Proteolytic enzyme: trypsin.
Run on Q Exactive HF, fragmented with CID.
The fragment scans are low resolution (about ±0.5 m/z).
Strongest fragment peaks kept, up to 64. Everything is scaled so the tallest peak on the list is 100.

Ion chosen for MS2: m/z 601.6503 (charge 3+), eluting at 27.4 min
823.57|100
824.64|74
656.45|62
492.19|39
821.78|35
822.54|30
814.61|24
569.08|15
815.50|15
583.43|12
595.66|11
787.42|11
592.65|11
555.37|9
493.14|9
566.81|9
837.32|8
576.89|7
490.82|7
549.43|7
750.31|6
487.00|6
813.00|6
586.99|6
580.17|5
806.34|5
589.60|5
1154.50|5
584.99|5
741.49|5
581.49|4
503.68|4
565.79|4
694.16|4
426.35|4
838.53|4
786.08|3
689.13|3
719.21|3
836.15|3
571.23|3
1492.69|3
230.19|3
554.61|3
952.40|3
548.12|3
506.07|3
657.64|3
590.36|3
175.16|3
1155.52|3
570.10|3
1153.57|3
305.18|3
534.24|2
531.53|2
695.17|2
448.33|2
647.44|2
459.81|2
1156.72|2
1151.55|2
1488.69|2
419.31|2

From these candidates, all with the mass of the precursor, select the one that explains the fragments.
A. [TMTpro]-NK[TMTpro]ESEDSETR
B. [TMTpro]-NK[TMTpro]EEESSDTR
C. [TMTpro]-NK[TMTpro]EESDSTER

Chosen: C ([TMTpro]-NK[TMTpro]EESDSTER).

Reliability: 0.99
Matched peaks:
175.16  y1
492.19  y4
694.16  y6
952.40  y8
419.31  b1
426.35  b2^2+
490.82  b3^2+
555.37  b4^2+
656.45  b6^2+
750.31  b8^2+
814.61  b9^2+
823.57  a2
595.66  precursor-H2O^3+
493.14  y4 isotope